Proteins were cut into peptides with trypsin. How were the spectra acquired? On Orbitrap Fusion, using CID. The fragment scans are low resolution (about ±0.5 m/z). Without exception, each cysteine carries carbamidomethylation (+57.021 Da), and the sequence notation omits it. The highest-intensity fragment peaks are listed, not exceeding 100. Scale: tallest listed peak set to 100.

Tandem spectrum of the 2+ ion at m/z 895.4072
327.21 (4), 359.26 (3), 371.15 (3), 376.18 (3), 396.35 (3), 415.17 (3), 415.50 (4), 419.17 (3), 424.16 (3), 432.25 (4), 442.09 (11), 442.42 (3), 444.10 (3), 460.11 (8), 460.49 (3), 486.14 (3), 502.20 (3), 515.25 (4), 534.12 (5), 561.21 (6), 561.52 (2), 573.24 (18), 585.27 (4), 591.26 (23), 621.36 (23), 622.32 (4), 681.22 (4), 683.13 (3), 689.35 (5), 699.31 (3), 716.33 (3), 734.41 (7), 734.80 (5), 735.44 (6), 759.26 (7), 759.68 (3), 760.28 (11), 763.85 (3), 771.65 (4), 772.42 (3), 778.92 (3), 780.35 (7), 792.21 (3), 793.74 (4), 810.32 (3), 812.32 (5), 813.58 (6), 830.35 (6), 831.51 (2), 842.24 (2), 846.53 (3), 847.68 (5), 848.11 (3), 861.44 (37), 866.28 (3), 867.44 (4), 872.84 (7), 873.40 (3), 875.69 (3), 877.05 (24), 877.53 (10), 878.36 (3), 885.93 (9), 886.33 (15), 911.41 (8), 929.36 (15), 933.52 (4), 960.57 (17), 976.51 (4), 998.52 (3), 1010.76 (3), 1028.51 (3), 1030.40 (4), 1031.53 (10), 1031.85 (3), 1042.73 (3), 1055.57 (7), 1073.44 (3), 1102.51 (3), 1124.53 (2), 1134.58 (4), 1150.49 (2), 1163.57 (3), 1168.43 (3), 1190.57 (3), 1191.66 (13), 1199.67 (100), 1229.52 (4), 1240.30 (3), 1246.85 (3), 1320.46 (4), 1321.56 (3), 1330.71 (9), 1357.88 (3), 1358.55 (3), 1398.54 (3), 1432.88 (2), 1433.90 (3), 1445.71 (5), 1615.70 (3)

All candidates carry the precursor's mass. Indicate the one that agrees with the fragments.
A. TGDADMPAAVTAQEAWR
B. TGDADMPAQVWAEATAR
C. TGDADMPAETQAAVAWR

Choice A (TGDADMPAAVTAQEAWR). Series b and y, matched ions: 20 for A, 9 for B and 11 for C.

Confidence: secure
Peak labels: 327.21 = b4-H2O | 442.09 = b5-H2O | 460.11 = b5 | 561.21 = y4 | 573.24 = b6-H2O | 591.26 = b6 | 689.35 = y5 | 759.26 = b8 | 760.28 = y6 | 812.32 = b9-H2O | 830.35 = b9 | 831.51 = b9+i | 861.44 = y7 | 886.33 = p-H2O²⁺ | 911.41 = b10-H2O | 929.36 = b10 | 960.57 = y8 | 1030.40 = b11 | 1031.53 = y9 | 1102.51 = y10 | 1199.67 = y11 | 1229.52 = b13 | 1330.71 = y12 | 1358.55 = b14 | 1445.71 = y13 | 1615.70 = b16